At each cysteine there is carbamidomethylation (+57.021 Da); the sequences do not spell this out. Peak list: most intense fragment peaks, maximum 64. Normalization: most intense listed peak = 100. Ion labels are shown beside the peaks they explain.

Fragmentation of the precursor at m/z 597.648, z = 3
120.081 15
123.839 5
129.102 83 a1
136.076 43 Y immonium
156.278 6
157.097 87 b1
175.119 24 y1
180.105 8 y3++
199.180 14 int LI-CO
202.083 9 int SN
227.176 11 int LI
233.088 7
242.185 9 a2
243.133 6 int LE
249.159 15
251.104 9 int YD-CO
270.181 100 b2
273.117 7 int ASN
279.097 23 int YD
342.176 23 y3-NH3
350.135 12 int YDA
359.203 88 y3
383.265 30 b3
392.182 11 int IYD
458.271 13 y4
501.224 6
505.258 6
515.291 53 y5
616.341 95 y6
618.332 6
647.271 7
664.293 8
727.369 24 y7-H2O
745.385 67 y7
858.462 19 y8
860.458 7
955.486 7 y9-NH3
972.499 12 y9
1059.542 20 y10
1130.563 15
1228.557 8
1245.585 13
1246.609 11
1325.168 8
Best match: [Carbamyl]-LLIYDASNLETGVPSR (85%)
Matched intensity: 86%
Cleavages seen: 12 of 15
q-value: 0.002
Taxon: Homo sapiens
Neutral mass: 1789.922 Da
Residues whose order the peaks leave open: Y4-A6, P14-S15

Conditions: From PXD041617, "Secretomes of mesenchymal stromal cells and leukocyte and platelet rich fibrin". Biological source: Homo sapiens. Sample conditions: material: L-PRF conditioned medium; extract: conditioned medium, 3 kDa ultrafiltration. Proteolytic enzyme: trypsin. MS instrument: LTQ Orbitrap Elite | fragmentation: HCD.